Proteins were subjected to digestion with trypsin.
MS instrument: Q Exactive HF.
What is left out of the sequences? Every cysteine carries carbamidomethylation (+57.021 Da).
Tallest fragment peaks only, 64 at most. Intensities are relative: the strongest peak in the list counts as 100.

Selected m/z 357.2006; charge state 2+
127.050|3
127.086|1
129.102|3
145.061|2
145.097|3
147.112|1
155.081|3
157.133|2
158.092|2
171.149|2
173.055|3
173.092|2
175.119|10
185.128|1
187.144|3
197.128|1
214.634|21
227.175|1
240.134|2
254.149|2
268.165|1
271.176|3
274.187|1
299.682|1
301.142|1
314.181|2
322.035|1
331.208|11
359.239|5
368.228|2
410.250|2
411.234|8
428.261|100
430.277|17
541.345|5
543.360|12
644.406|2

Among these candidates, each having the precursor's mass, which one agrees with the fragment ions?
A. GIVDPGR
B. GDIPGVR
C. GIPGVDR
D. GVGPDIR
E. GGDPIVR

B; GDIPGVR.

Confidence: 99%
Interpreted peaks: 127.086 -> int(PG-CO) | 145.061 -> a2 | 155.081 -> int(PG) | 158.092 -> y1-NH3 | 173.055 -> b2 | 175.119 -> y1 | 214.634 -> y4++ | 254.149 -> int(PGV) | 268.165 -> int(IPG) | 271.176 -> y5++ | 274.187 -> y2 | 314.181 -> y3-NH3 | 331.208 -> y3 | 410.250 -> y4-H2O | 411.234 -> y4-NH3 | 428.261 -> y4 | 541.345 -> y5